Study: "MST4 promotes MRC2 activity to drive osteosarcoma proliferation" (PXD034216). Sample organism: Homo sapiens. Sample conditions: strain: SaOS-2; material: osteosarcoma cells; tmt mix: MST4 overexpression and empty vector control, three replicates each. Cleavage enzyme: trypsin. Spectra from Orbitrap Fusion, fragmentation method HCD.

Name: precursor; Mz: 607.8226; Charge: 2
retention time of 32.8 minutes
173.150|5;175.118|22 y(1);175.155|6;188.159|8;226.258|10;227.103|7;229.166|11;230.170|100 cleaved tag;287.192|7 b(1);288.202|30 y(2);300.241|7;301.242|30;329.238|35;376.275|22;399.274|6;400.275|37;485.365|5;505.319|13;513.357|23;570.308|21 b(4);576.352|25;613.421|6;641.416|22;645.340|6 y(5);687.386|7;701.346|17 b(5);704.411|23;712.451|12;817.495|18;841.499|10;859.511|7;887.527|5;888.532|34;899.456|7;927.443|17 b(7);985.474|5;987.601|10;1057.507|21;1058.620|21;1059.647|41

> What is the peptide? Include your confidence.
[+229.1629]-GPGEMPEIR
Estimated confidence: 0.98
Other candidates: n/a

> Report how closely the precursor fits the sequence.
The theoretical value, m/z 607.8237, yields a relative error of -1.8 ppm.

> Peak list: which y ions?
y1, y2 and y5.